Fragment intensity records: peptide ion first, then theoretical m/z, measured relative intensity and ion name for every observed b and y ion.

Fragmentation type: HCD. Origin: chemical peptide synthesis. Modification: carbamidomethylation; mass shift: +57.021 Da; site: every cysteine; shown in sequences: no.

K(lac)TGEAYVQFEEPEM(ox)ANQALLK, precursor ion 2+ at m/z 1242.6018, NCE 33
147.113	15	y1
260.197	21	y2
302.171	55	b2
359.193	18	b3
373.281	17	y3
444.318	15	y4
488.235	49	b4
559.272	27	b5
572.377	17	y5
686.420	29	y6
722.336	27	b6
757.457	17	y7
949.463	16	b8
1130.587	100	y10
1259.630	20	y11
1388.673	17	y12
1535.741	43	y13
1663.800	19	y14
1762.868	21	y15

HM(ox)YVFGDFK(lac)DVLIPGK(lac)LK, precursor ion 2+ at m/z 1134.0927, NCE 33
147.113	5	y1
260.197	5	y2
285.102	17	b2
448.165	6	b3
460.313	15	y3
517.334	5	y4
547.233	9	b4
614.387	100	y5
664.784	2	b10++
694.302	4	b5
727.471	9	y6
751.323	2	b6
840.555	3	y7
866.350	3	b7
939.624	3	y8
1013.419	4	b8
1213.535	2	b9
1328.562	6	b10
1427.630	5	b11
1540.714	6	b12
1573.884	2	y13
1653.798	4	b13
1720.952	2	y14

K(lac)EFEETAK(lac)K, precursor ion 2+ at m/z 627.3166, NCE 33
147.113	100	y1
260.160	2	y4++
330.166	20	b2
347.229	6	y2
418.266	2	y3
477.234	2	b3
519.314	2	y4
648.356	2	y5
924.467	12	y7
1053.510	2	y8

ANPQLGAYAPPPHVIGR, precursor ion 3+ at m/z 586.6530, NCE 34
175.119	4	y1
186.087	11	b2
232.140	3	y2
283.140	4	b3
291.180	7	y5++
339.706	12	y6++
345.224	6	y3
388.232	36	y7++
411.199	3	b4
436.759	77	y8++
444.293	8	y4
472.277	5	y9++
524.283	2	b5
553.809	1	y10++
581.352	10	y5
617.838	2	y12++
674.380	4	y13++
678.405	46	y6
775.457	49	y7
786.936	1	y15++
872.510	100	y8
943.547	18	y9
1106.611	8	y10
1177.648	2	y11
1234.669	6	y12
1347.753	5	y13

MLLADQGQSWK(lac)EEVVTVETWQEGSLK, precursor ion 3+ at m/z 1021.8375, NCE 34
147.113	15	y1
245.132	52	b2
260.197	11	y2
347.229	17	y3
358.216	31	b3
404.250	42	y4
429.253	10	b4
533.293	42	y5
544.280	12	b5
661.352	31	y6
665.827	10	b11++
672.339	17	b6
729.360	6	b7
730.348	6	b12++
794.869	4	b13++
844.403	3	b14++
847.431	43	y7
857.419	22	b8
944.451	18	b9
944.461	18	b16++
948.479	56	y8
1077.521	100	y9
1130.530	22	b10
1176.589	46	y10
1260.616	11	y21++
1277.637	86	y11
1330.631	13	b22++
1330.646	13	b11
1376.706	53	y12
1459.689	8	b12
1475.774	10	y13
1588.731	9	b13
1604.817	5	y14
1733.859	4	y15